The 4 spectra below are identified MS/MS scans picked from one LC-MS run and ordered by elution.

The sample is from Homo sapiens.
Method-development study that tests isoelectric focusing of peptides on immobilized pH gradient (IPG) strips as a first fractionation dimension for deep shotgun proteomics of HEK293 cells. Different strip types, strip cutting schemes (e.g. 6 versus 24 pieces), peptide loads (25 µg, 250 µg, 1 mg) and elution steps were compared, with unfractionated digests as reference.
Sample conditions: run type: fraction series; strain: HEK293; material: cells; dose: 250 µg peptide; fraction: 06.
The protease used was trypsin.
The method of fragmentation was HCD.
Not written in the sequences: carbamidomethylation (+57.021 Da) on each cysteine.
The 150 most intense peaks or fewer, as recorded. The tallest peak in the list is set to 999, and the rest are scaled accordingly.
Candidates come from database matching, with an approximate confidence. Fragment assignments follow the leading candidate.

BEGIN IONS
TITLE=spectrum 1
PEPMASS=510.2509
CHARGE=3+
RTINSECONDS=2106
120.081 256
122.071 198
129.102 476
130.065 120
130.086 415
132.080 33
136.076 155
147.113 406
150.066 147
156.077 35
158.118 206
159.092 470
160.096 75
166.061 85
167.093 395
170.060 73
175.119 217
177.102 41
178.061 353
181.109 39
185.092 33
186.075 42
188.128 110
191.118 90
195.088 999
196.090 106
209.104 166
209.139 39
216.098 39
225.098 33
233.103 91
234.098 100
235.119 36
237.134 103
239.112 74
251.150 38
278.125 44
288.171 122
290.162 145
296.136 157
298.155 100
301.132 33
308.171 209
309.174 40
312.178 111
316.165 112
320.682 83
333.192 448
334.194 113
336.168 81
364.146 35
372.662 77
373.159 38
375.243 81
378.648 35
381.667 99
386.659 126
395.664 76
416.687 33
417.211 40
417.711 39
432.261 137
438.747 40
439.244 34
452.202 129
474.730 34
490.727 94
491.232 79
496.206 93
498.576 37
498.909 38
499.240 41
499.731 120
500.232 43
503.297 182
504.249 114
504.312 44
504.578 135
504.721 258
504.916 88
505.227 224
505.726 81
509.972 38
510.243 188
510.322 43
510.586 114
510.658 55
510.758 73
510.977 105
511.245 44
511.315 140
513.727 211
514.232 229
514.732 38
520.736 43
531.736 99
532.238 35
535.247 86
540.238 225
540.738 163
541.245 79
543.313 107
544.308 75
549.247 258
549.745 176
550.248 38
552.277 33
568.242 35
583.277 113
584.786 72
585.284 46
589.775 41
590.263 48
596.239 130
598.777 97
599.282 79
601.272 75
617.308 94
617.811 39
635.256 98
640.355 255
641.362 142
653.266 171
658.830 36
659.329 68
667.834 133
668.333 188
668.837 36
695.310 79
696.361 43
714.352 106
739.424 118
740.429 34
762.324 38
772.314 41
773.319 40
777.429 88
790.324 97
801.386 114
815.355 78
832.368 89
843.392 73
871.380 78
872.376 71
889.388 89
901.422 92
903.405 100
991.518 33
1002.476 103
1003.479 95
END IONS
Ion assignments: [(195.088, "b2"), (129.102, "y1-H2O"), (159.092, "W immonium"), (333.192, "y2"), (130.086, "y1-NH3"), (147.113, "y1"), (167.093, "a2"), (549.247, "b10^2"), (504.721, "b9-H2O^2"), (640.355, "y5"), (514.232, "b9^2 13C"), (540.238, "b10-H2O^2"), (505.227, "b9-H2O^2 13C"), (513.727, "b9^2"), (308.171, "internal VHA"), (668.333, "y11^2 13C"), (503.297, "y4"), (549.745, "b10^2 13C"), (653.266, "b6"), (209.104, "internal HA"), (540.738, "b10-H2O^2 13C"), (296.136, "b3"), (641.362, "y5 13C"), (432.261, "y3"), (504.578, "p-NH3^3"), (667.834, "y11^2"), (386.659, "b7-H2O^2"), (739.424, "y6"), (504.249, "p-H2O^3"), (334.194, "y2 13C"), (316.165, "y2-NH3"), (196.090, "b2 13C"), (237.134, "internal HV"), (635.256, "b6-H2O"), (790.324, "b7"), (598.777, "b11^2"), (617.308, "y10^2"), (889.388, "b8"), (504.916, "p-NH3^3 13C"), (320.682, "y5^2"), (505.726, "b9-H2O^2 13C2"), (599.282, "b11^2 13C"), (541.245, "b10-H2O^2 13C2"), (871.380, "b8-H2O"), (395.664, "b7^2"), (160.096, "W immonium 13C"), (239.112, "internal HT"), (872.376, "b8-H2O 13C"), (659.329, "y11-NH3^2"), (590.263, "b11-NH3^2"), (278.125, "b3-H2O"), (589.775, "b11-H2O^2"), (772.314, "b7-H2O"), (438.747, "y7^2"), (309.174, "internal VHA 13C"), (773.319, "b7-H2O 13C"), (209.139, "internal HV-CO"), (181.109, "internal HA-CO"), (216.098, "internal TN"), (617.811, "y10^2 13C"), (550.248, "b10^2 13C2"), (514.732, "b9^2 13C2"), (762.324, "a7"), (668.837, "y11^2 13C2"), (658.830, "y11-H2O^2"), (740.429, "y6 13C"), (991.518, "y8")]
Putative peptide: GHTNQDHVHAVWK (99%)

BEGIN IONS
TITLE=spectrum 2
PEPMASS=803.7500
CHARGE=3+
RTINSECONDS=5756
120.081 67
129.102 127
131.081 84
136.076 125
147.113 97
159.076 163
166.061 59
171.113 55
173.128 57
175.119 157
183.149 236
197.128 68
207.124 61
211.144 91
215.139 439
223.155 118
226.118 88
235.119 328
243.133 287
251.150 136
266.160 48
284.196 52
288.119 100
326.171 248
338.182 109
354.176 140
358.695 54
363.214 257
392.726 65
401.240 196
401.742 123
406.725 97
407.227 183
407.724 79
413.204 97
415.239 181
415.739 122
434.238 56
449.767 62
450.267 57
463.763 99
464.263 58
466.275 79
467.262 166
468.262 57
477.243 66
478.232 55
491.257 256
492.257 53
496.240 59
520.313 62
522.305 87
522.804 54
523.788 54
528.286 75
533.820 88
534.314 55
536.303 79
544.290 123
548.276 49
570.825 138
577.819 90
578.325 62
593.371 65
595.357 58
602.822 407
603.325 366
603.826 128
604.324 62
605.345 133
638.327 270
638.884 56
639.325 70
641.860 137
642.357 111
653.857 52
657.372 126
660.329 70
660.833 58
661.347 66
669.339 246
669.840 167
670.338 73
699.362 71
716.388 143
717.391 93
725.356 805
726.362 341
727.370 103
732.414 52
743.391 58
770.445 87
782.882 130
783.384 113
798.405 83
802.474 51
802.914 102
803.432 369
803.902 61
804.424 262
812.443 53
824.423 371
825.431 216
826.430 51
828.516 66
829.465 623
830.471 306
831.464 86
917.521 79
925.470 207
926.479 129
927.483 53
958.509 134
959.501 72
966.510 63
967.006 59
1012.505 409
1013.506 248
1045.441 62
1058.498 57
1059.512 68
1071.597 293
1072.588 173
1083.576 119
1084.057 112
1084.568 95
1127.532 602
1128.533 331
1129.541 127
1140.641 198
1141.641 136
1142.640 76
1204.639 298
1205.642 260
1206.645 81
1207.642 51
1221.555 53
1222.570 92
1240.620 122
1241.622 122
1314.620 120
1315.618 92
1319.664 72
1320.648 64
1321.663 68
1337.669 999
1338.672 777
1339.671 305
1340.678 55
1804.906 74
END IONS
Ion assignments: [(1337.669, "y13"), (725.356, "y7"), (1338.672, "y13 13C"), (1127.532, "y11"), (215.139, "a2"), (1012.505, "y10"), (824.423, "y8"), (726.362, "y7 13C"), (1128.533, "y11 13C"), (235.119, "internal PH"), (1339.671, "y13 13C2"), (1204.639, "p^2"), (1071.597, "b9"), (243.133, "b2"), (638.327, "y6"), (363.214, "internal PHK"), (491.257, "y5"), (326.171, "internal PID"), (1013.506, "y10 13C"), (669.339, "y13^2"), (183.149, "internal IP-CO"), (825.431, "y8 13C"), (925.470, "y9"), (407.227, "b7-H2O^2 13C"), (669.840, "y13^2 13C"), (467.262, "internal PQQI"), (159.076, "internal AS"), (175.119, "y1"), (716.388, "internal PHKPQQ"), (354.176, "y7-H2O^2"), (958.509, "b8"), (605.345, "b5"), (926.479, "y9 13C"), (1129.541, "y11 13C2"), (1241.622, "y12 13C"), (1240.620, "y12"), (1083.576, "y20^2"), (727.370, "y7 13C2"), (406.725, "b7-H2O^2"), (413.204, "internal PIDS"), (717.391, "internal PHKPQQ 13C"), (211.144, "internal IP"), (226.118, "internal PQ"), (131.081, "internal AS-CO"), (536.303, "b9^2"), (670.338, "y13^2 13C2"), (1319.664, "y13-H2O"), (660.329, "y13-H2O^2"), (639.325, "y6 13C"), (120.081, "F immonium"), (477.243, "b4"), (1320.648, "y13-NH3"), (966.510, "y18^2"), (207.124, "internal PH-CO"), (967.006, "y18^2 13C"), (660.833, "y13-H2O^2 13C"), (468.262, "internal PQQI 13C"), (434.238, "y4"), (1340.678, "y13 13C3"), (812.443, "b7-H2O"), (927.483, "y9 13C2"), (492.257, "internal EPHK"), (826.430, "y8 13C2"), (266.160, "internal HK")]
Putative peptide: LEPHKPQQIPIDSTVSFGASTR as its M+1 isotope (90%)

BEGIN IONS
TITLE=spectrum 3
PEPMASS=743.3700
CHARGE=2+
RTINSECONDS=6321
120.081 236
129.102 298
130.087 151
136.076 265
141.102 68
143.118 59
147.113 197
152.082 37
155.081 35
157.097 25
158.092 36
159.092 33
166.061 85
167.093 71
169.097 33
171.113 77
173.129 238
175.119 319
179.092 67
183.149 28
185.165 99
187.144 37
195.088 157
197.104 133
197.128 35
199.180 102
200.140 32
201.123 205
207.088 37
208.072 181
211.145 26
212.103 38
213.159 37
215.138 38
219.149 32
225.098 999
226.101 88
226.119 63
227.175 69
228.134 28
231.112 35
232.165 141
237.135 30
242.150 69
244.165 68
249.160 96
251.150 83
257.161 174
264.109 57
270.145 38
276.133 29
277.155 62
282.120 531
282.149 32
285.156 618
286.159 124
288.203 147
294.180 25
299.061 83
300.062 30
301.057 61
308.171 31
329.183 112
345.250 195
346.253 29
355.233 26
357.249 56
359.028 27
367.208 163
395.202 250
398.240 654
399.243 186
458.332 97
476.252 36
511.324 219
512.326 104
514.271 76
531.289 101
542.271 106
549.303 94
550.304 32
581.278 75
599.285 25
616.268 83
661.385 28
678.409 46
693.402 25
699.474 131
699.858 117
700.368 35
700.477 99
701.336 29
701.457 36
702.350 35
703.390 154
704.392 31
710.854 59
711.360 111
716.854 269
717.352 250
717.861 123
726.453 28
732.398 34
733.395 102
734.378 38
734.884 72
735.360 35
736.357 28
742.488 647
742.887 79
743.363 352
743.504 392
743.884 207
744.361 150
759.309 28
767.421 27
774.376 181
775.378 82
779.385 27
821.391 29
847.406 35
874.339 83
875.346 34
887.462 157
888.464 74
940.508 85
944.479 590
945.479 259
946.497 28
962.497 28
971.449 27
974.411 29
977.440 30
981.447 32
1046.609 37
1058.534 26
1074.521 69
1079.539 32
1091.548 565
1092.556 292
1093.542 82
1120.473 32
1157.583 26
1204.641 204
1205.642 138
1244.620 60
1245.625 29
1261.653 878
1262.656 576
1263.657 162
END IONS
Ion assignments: [(225.098, "b2"), (1261.653, "y11"), (285.156, "internal GLN"), (944.479, "y8"), (1262.656, "y11 13C"), (1091.548, "y9"), (282.120, "b3"), (175.119, "y1"), (1092.556, "y9 13C"), (945.479, "y8 13C"), (395.202, "b4"), (120.081, "F immonium"), (1204.641, "y10"), (774.376, "y6"), (367.208, "a4"), (1263.657, "y11 13C2"), (195.088, "internal HG"), (887.462, "y7"), (288.203, "y2"), (1205.642, "y10 13C"), (197.104, "a2"), (286.159, "internal GLN 13C"), (699.858, "y12^2"), (542.271, "b5"), (531.289, "y4"), (226.101, "b2 13C"), (775.378, "y6 13C"), (171.113, "internal GL"), (581.278, "b6-H2O"), (888.464, "y7 13C"), (167.093, "internal HG-CO"), (1074.521, "y9-NH3"), (1244.620, "y11-NH3"), (143.118, "internal GL-CO"), (264.109, "b3-H2O"), (207.088, "b2-H2O"), (158.092, "y1-NH3"), (200.140, "internal LN-CO"), (308.171, "internal HGL"), (1245.625, "y11-NH3 13C"), (228.134, "internal LN")]
Putative peptide: SHGLFGLNENQ[+0.9840]LR (85%); alternatively SHGLFGLNEN[+0.9840]QLR (15%)
Same sequence; the site is what is uncertain.

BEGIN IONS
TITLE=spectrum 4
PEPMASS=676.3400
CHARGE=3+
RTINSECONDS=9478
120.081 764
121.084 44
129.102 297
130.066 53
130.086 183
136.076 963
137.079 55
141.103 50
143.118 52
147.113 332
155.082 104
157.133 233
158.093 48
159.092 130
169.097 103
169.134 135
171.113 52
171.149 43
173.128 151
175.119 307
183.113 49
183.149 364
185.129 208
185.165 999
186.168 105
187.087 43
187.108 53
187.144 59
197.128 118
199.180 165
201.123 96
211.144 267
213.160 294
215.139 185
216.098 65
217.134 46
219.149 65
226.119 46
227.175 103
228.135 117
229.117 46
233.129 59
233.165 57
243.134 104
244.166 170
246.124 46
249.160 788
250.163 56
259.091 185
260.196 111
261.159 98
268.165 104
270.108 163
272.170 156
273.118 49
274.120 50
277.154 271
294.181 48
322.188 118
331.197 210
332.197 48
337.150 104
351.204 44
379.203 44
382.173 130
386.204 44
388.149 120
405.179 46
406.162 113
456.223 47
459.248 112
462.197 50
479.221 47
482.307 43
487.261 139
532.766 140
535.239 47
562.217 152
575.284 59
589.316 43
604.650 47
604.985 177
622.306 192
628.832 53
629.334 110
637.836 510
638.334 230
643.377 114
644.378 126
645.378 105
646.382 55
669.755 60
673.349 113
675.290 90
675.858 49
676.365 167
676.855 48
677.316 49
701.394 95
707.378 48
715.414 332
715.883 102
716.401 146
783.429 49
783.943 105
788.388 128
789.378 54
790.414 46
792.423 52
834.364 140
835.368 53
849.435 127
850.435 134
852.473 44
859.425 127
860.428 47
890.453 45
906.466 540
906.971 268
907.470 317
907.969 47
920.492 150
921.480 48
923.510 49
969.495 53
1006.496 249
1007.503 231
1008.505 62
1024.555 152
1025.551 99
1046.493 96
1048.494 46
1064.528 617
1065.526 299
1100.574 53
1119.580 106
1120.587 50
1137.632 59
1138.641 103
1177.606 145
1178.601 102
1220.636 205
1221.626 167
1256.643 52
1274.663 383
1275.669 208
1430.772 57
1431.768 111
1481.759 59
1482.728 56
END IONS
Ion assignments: [(136.076, "Y immonium"), (249.160, "a2"), (120.081, "F immonium"), (1064.528, "y10"), (906.466, "y8"), (637.836, "y12^2"), (1274.663, "y12"), (907.470, "y8 13C"), (175.119, "y1"), (1065.526, "y10 13C"), (277.154, "b2"), (638.334, "y12^2 13C"), (1275.669, "y12 13C"), (622.306, "y4"), (1177.606, "b11"), (532.766, "y10^2"), (850.435, "y7 13C"), (849.435, "y7"), (322.188, "y2"), (228.135, "internal GGL"), (673.349, "y13^2"), (459.248, "y3"), (629.334, "y12-H2O^2 13C"), (268.165, "internal PLG"), (1178.601, "b11 13C"), (216.098, "internal GTG"), (250.163, "a2 13C"), (137.079, "Y immonium 13C"), (628.832, "y12-H2O^2"), (1256.643, "y12-H2O"), (792.423, "y6"), (273.118, "internal GTGG"), (158.093, "y1-NH3"), (405.179, "internal QEF"), (121.084, "F immonium 13C"), (589.316, "y11^2")]
Putative peptide: YLQEFAPLGTGGGLYHFR as its M+1 isotope (85%); alternatively YLQ[+0.9840]EFAPLGTGGGLYHFR (5%)
The extra dalton could be deamidation or an isotope peak.